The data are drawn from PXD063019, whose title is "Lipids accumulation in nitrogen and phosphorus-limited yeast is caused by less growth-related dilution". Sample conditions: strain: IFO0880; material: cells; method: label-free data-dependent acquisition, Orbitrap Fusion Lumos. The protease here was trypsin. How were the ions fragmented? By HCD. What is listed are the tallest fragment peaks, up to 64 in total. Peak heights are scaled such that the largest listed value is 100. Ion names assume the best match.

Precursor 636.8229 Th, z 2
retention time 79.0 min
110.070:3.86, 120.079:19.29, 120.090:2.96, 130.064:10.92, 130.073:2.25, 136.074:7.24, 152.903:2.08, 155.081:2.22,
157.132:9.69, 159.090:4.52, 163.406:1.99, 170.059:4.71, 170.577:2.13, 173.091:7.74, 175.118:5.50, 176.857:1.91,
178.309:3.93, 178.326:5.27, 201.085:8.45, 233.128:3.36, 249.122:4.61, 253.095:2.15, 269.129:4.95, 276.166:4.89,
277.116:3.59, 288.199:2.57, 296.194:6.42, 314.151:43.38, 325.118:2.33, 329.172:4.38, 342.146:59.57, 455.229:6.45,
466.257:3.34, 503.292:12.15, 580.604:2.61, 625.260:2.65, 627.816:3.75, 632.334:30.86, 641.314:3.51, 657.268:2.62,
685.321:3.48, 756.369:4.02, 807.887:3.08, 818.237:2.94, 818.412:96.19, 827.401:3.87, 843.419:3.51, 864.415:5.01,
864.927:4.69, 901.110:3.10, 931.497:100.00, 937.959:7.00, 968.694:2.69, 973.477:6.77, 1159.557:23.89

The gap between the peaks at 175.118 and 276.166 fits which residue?
gap=101.048; residue=threonine (T); residue mass=101.048

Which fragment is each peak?
175.118  y1
276.166  y2
503.292  y4
632.334  y5
818.412  y6
931.497  y7
466.257  y7++
1159.557  y8
342.146  b2
455.229  b3
641.314  b4
314.151  a2
627.816  precursor-H2O++
657.268  internal C[Nethylmaleimide]IWE
159.090  imm W

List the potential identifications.
1. LC[Nethylmaleimide]IWENITR	high, 99%

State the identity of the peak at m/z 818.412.
m/z 818.412 represents y6, namely the last 6 residues (WENITR), charge 1+.

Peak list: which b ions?
b2, b3 and b4.